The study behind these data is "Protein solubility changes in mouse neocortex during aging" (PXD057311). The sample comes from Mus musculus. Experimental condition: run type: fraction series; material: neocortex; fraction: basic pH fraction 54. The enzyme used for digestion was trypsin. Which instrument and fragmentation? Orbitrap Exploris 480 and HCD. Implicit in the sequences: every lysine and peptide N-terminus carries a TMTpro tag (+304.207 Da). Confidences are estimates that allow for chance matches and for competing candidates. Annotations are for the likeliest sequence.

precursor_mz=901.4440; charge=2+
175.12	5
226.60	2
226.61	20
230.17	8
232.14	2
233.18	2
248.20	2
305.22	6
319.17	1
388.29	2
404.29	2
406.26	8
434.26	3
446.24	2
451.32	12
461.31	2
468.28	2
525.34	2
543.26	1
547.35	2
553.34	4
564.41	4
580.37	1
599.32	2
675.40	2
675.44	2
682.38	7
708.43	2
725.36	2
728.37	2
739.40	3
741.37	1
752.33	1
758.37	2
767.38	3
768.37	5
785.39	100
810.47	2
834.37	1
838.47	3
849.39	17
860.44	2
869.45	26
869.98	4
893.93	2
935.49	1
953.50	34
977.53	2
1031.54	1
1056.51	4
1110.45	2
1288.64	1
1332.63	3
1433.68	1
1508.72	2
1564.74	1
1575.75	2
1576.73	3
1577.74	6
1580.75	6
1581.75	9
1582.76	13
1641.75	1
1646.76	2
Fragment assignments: y1 (175.12), cleaved tag (305.22), b1 (406.26), y4-CH4SO (446.24), a2 (525.34), b2 (553.34), b3 (682.38), b4 (739.40), y7-CH4SO (785.39), a5 (810.47), b5 (838.47), y7 (849.39), precursor-CH4SO++ (869.45), b6-H2O (935.49), b6 (953.50), y10-CH4SO (1056.51), y12-CH4SO (1332.63)
Leading candidate: TFEGVDPQNTSM(ox)R, probability 99%
Mods: oxidation on M12; Intensity explained: 60%; Backbone bonds with an ion: 7 of 12; Taxon: Mus musculus; Neutral mass: 1800.873 Da